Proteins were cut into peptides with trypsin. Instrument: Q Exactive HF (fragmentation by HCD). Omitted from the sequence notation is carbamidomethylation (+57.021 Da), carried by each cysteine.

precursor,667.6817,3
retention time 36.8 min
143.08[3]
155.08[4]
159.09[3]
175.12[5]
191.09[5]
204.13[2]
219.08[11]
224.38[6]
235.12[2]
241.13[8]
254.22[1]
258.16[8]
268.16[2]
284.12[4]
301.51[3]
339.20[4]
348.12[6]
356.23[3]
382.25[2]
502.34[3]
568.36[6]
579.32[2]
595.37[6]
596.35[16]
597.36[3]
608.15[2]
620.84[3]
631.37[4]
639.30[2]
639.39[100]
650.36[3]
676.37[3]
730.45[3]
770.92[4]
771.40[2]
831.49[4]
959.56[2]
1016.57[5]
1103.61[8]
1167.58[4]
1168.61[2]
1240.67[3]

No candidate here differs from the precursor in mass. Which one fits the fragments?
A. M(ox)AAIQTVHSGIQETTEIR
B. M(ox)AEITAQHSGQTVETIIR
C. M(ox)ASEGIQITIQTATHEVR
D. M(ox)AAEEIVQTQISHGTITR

Candidate B. How many b and y ions does each candidate match? 2 for A, 13 for B, 2 for C and 3 for D.

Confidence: 90%
What each peak is: b2-CH4SO at 155.08 | y1 at 175.12 | a2 at 191.09 | b2 at 219.08 | b3-CH4SO at 284.12 | b3 at 348.12 | y4 at 502.34 | y11²⁺ at 620.84 | y5 at 631.37 | y6 at 730.45 | y14²⁺ at 770.92 | y7 at 831.49 | y8 at 959.56 | y9 at 1016.57 | y10 at 1103.61 | y11 at 1240.67